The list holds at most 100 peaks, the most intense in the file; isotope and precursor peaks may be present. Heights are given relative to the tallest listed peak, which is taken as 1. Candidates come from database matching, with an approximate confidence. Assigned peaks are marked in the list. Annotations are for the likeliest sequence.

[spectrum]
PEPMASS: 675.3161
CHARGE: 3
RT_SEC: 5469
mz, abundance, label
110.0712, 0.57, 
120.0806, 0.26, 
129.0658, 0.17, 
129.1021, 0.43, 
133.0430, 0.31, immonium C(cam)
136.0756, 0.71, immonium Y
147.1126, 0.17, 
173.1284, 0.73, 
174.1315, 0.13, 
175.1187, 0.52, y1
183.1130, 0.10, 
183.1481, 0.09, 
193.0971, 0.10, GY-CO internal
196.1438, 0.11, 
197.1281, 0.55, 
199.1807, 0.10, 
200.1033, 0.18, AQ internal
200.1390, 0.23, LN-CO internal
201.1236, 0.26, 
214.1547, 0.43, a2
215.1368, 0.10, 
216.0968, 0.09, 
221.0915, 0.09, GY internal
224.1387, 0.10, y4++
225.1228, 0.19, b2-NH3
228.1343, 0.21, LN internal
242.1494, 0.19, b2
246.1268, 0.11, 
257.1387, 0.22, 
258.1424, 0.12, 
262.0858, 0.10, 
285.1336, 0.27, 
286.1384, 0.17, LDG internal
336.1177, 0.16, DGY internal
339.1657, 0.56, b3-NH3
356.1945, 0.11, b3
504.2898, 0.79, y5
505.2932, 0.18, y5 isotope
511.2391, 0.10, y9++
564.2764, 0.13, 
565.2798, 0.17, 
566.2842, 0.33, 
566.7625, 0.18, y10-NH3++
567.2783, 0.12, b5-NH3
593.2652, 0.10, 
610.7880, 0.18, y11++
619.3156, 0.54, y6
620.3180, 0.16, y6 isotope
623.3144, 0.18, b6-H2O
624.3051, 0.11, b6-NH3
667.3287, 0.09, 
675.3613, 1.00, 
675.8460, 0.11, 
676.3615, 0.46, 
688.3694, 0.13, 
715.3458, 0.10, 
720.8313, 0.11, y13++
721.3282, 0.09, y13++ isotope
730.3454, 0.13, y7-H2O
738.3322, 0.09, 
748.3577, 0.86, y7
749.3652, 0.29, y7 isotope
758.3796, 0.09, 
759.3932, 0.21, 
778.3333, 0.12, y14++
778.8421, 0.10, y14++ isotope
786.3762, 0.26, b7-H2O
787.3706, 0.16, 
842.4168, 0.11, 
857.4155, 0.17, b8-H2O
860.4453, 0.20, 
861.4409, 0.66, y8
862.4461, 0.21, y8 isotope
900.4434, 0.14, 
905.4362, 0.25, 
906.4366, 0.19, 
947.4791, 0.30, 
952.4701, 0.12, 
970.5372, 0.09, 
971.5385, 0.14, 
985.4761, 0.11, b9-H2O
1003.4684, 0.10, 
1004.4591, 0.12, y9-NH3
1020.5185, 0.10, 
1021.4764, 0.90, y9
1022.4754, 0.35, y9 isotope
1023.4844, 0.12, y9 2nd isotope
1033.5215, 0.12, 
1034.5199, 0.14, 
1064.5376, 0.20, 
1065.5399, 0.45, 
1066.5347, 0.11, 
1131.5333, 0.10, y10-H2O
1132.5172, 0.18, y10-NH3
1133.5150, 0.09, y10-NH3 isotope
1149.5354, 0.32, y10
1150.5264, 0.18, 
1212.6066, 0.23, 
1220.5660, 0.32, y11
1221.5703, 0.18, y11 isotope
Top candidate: QLNLDGYAQC(+57.02)LEDGSGKR - 90%
PTMs: carbamidomethylation on C10
Calculated mass: 2022.9429 Da
Mass error: -8.1 ppm
Share of listed intensity explained: 53%
Cleavages seen: 13 of 17
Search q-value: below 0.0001
From protein: tRNA-splicing endonuclease subunit Sen54 (Tsen54, Q8C2A2)
Protein's organism: Mus musculus

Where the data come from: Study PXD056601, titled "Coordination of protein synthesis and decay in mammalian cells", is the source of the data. Biological source: Mus musculus. The proteins were cleaved with trypsin. How were the spectra acquired? On Orbitrap Exploris 480, using HCD.